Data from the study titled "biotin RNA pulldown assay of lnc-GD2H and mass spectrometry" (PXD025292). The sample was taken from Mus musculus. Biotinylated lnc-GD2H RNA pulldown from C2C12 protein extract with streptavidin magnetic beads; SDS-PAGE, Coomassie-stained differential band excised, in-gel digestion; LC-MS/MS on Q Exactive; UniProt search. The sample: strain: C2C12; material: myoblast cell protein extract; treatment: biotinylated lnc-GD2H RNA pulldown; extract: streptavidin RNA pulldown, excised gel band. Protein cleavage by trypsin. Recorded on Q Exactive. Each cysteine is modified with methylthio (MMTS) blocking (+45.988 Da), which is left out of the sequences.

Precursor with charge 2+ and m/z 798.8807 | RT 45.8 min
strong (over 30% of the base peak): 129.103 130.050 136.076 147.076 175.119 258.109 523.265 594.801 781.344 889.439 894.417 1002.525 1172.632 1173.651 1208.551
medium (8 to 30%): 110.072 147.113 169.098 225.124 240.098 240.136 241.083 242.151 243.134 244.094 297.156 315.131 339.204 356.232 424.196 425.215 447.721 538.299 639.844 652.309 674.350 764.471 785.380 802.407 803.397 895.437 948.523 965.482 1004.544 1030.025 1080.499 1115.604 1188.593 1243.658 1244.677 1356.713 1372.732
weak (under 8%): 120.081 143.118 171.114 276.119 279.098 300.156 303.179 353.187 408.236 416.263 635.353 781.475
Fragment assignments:
- y1 +Q, 147.076
- y2 +E, 276.119
- b4, 424.196
- b5 +V, 523.265
- b6 +E, 652.309
- b7 +E, 781.344
- b8 +L, 894.417
- b8++, 447.721
- b9 +A, 965.482
- b10 +D, 1080.499
- b11 +Q, 1208.551
- y1-NH3, 130.050
- y2-H2O, 258.109
- int(AVE), 300.156
- int(ADQ), 315.131
- Imm-H, 110.072
Sequence: HSQAVEELADQLEQ
Match confidence: 0.99
Alternative assignments: none
PTMs: none
Chemical formula: C66H105N19O27
Monoisotopic mass: 1595.7427 Da
Bonds covered: 10 of 13
Neutral mass: 1595.747 Da
Specificity: one end was not made by the enzyme
Residues the ladder does not order: H1-A4